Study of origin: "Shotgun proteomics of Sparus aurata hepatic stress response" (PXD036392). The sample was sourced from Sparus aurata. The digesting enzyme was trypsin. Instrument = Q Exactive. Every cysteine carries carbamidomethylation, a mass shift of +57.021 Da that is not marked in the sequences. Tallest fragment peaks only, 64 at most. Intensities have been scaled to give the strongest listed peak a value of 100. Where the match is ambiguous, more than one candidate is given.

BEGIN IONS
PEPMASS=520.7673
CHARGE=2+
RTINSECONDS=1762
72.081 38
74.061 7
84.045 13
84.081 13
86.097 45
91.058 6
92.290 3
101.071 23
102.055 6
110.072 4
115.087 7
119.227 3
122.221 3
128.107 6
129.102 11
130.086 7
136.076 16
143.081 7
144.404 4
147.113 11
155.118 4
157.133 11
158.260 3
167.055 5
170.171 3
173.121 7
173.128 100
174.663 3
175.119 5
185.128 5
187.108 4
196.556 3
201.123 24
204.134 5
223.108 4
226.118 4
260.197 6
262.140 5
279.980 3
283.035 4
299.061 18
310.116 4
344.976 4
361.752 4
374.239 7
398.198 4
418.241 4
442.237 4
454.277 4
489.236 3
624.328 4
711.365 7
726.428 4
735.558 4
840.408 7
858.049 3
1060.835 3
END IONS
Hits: {"TVESSYNLK": "high, 99%"}
Chemical formula: C45H73N11O17; Cleavages seen: 6 of 8; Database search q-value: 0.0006; Species: Sparus aurata
Fragment matches:
ion	m/z
y1+	147.113
y2+	260.197
y3+	374.239
y5+	624.328
y6+	711.365
y7+	840.408
b2+	201.123
y1-H2O+	129.102
y1-NH3+	130.086
a1+	74.061
a2+	173.128
immonium V	72.081
immonium E-H2O	84.045
immonium K-NH3	84.081
immonium L/I	86.097
immonium E	102.055
immonium Y	136.076